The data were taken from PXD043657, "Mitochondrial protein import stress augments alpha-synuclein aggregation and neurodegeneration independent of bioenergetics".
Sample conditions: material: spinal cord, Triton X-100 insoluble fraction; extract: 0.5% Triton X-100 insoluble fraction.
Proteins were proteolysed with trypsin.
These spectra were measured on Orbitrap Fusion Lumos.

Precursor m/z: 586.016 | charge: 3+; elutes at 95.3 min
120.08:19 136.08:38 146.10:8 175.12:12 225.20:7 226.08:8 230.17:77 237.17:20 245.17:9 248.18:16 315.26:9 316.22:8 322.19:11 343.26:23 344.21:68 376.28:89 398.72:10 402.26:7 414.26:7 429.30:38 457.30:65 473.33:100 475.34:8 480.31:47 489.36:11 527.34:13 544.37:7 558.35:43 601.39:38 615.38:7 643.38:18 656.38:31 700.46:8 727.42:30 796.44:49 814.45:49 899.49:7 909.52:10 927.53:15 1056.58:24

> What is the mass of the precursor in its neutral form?
1755.026 Da, from (m/z − 1.00728) × 3.

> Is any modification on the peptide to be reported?
Yes. On the peptide: a TMT 6/10/11-plex tag on the N-terminus and a TMT 6/10/11-plex tag on K13.

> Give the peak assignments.
230.17 intact tag
237.17 y2^2
376.28 y1
414.26 b2
473.33 y2
527.34 b3
544.37 y3
601.39 y4
656.38 b4
700.46 y5
727.42 b5
796.44 b6-H2O
814.45 b6
909.52 b7-H2O
927.53 b7
1056.58 b8

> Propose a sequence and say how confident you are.
1) (+229.16)-PSLEASLEVGAPK(+229.16)	0.99

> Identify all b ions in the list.
b2, b3, b4, b5, b6, b7 and b8.

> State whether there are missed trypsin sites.
Count: 0.